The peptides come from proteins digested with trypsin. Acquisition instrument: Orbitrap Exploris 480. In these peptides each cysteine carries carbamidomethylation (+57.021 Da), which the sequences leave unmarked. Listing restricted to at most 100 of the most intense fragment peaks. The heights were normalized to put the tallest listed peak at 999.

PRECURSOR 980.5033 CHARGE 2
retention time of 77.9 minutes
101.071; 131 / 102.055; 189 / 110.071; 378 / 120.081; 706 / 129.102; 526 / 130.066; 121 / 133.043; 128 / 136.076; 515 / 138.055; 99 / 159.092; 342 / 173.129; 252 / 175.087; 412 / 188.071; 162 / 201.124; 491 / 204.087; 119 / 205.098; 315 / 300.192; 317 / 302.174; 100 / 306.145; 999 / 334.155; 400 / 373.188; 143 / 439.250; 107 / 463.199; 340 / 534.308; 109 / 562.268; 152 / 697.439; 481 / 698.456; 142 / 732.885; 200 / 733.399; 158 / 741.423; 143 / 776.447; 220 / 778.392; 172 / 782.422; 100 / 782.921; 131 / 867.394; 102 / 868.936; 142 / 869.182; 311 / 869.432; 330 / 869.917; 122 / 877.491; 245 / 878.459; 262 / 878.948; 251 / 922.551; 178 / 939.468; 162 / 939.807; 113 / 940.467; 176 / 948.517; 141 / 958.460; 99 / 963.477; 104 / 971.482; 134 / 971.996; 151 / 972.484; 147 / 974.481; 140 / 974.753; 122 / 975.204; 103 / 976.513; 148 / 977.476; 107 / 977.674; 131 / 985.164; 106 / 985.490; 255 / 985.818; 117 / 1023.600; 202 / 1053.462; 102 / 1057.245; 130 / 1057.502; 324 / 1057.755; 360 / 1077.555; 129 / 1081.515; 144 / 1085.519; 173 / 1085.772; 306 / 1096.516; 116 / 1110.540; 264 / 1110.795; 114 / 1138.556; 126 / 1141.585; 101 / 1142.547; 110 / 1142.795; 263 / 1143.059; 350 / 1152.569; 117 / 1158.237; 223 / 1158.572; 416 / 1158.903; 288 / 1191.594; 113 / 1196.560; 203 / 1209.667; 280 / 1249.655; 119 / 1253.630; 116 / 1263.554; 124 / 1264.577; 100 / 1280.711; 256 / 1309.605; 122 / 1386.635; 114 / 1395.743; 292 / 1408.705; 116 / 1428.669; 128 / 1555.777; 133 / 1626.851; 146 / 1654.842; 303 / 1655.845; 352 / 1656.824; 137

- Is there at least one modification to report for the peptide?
  None to report.

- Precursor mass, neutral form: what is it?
  1958.992 Da, where the mass equals 2 times (m/z − 1.00728).

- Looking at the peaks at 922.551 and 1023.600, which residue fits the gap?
  The separation is 101.049, consistent with threonine (T) at residue mass 101.048.

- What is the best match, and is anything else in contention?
  1. SLVLQRPQTWADCVTW 0.99

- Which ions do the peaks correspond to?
  y1 +W: 205.098
y2 +T: 306.145
y10: 1263.554
b2 +SL: 201.124
b3 +V: 300.192
b6 +LQR: 697.439
b8 +PQ: 922.551
b9 +T: 1023.600
b10 +W: 1209.667
b11 +A: 1280.711
b12 +D: 1395.743
b13 +C: 1555.777
b13++: 778.392
b14 +V: 1654.842
b15++ +T: 878.459
a2: 173.129
a14: 1626.851
precursor-H2O++: 971.482
Q immonium: 101.071
C(cam) immonium: 133.043
W immonium: 159.092
b14 iso1: 1655.845

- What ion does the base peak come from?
  Assignment for m/z 306.145: y2, i.e. the last 2 residues (TW), charge 1+.